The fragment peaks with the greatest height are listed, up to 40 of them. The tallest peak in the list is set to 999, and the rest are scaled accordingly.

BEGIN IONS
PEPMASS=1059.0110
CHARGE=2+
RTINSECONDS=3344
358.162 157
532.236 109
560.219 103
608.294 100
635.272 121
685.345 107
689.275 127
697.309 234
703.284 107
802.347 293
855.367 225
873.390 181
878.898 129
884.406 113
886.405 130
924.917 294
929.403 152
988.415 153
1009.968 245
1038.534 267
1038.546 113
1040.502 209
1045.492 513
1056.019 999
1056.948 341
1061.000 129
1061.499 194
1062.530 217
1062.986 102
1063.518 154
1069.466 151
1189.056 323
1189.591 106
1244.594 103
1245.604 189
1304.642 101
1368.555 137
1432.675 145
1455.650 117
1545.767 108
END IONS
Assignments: 1432.68: y13; 1545.77: y14 +I; 685.35: b6; 929.40: b8 +ED
Call: ALEEEIEDIGGHLNAYTSR [60%]
Probable second peptide in the scan: EVEDSELADVAAVSAGNNHEVGSM[Oxidation]IAEAMSK, charge 3, m/z 1059.48; its peaks: 358.16: b3; 560.22: b5; 802.35: b7; 988.42: b9

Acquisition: The biological material was derived from Arabidopsis thaliana. Conditions of this sample: extract: IgG bead affinity purification, in-gel tryptic digest. The protein sample was treated with trypsin for digestion. Acquired on maXis.